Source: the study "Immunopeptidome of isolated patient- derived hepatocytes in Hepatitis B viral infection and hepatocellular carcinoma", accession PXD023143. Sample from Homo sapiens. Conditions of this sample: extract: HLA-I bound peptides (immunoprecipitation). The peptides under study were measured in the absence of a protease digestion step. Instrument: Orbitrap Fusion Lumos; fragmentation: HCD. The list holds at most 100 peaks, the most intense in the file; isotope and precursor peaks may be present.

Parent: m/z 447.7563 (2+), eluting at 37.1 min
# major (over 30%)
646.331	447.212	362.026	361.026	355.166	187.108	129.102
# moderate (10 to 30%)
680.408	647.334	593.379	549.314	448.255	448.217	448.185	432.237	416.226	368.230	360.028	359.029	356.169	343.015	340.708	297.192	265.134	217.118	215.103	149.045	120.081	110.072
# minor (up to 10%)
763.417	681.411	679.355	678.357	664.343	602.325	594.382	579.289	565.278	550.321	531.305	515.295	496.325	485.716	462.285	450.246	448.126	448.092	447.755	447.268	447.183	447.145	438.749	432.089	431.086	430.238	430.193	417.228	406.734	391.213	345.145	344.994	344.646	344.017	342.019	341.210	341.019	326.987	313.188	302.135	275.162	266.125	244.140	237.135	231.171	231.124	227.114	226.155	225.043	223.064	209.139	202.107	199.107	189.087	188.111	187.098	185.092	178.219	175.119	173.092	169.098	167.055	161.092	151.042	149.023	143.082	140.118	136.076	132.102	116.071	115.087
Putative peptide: DVSPKHVL [99%]
Modifications: none
Precursor error: +1.1 ppm
Protein's organism: Homo sapiens
Neutral mass: 893.498 Da
Assignments: y1 132.102, y2 231.171, y3 368.230, y4 496.325, y5 593.379, y5++ 297.192, y6 680.408, y6++ 340.708, b2 215.103, b3 302.135, b6 664.343, b7 763.417, b6-H2O 646.331, a2 187.108, precursor-H2O++ 438.749, precursor++ 447.755, SPK internal 313.188, SPKH internal 450.246, PKHV internal 462.285, H immonium 110.072, a2 isotope 188.111, y6++ isotope 341.210, y5 isotope 594.382, b6-H2O isotope 647.334, y6 isotope 681.411